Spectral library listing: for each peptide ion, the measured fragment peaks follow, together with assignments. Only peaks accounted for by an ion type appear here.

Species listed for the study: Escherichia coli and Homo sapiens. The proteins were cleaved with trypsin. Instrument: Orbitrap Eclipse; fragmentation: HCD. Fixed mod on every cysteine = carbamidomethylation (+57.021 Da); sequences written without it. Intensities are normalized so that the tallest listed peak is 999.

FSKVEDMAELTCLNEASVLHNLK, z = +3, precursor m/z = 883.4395
120.081	409	immonium F
129.102	999	y1-H2O
147.113	384	y1
462.271	412	b4
511.299	744	y4
624.383	586	y5
810.483	623	y7
881.520	780	y8
908.416	418	b8
1010.562	418	y9
1037.459	658	b9
1124.604	999	y10
1397.708	487	y12
1498.767	363	y13
Assignment confidence: 99%

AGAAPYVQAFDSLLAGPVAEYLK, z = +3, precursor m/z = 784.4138
120.080	138	immonium F
129.102	72	y1-H2O
136.075	74	immonium Y
147.112	105	y1
155.081	186	internal GP
169.133	122	internal PV-CO
185.128	74	internal LA
197.128	67	internal PV
200.102	369	b3
243.144	152	a4
254.149	70	internal GPV
260.196	70	y2
261.122	112	internal PY
268.165	66	internal PVA
271.139	299	b4
360.191	85	internal PYV
397.207	91	internal PVAE
410.234	211	y7²⁺
423.260	151	y3
430.229	168	y8-NH3²⁺
462.199	79	internal QAFD
488.250	126	internal PYVQ
552.303	101	y4
559.287	149	internal PYVQA
623.340	220	y5
630.324	150	b7
706.354	137	internal PYVQAF
722.408	104	y6
758.385	104	b8
819.459	491	y7
829.423	124	b9
876.479	999	y8
947.519	681	y9
976.501	100	b10
1060.604	224	y10
1061.606	239	y10 M+1
1091.520	79	b11
1160.535	211	b12-H2O
1161.540	264	b12-H2O M+1
1178.548	224	b12
1179.551	230	b12 M+1
1273.623	83	b13-H2O
1291.635	124	b13
1292.634	189	b13 M+1
Assignment confidence: 99%